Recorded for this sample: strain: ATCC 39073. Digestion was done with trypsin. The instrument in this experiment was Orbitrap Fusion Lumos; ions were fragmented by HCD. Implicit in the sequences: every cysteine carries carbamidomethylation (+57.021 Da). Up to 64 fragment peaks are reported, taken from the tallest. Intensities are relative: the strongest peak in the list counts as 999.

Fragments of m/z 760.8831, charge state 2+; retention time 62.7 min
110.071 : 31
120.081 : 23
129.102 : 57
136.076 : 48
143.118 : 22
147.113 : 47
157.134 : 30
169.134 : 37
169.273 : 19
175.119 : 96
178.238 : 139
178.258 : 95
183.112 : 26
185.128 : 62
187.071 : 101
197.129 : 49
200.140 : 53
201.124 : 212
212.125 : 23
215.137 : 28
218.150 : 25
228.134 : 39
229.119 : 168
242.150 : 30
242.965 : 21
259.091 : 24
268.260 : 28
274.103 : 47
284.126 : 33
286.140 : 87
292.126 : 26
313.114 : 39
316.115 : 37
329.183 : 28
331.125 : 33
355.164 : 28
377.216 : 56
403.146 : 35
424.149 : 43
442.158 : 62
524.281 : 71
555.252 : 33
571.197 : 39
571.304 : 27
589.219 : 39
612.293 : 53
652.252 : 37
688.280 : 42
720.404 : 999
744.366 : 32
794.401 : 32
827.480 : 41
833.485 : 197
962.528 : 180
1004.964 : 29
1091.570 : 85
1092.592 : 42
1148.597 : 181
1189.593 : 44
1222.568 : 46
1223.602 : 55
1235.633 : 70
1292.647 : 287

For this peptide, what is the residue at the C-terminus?
Arginine (R)

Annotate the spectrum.
175.119,y1
377.216,y3
524.281,y4
720.404,y6
833.485,y7
962.528,y8
1091.570,y9
1148.597,y10
1235.633,y11
1292.647,y12
229.119,b2
286.140,b3
688.280,b7
355.164,b4-H2O
201.124,a2
169.134,int(PV-CO)
187.071,int(EG)
197.129,int(PV)
259.091,int(EE)
274.103,int(EGS)
316.115,int(GEE)
331.125,int(EGSG)
403.146,int(SGEE)
120.081,imm. F

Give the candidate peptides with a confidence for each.
VEGSGEEIPVFTTR (prob. 0.99)

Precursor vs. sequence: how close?
Error -0.1 ppm vs. calculated m/z 760.8832.

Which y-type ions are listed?
y1, y3, y4, y6, y7, y8, y9, y10, y11 and y12.

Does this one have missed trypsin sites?
It has none.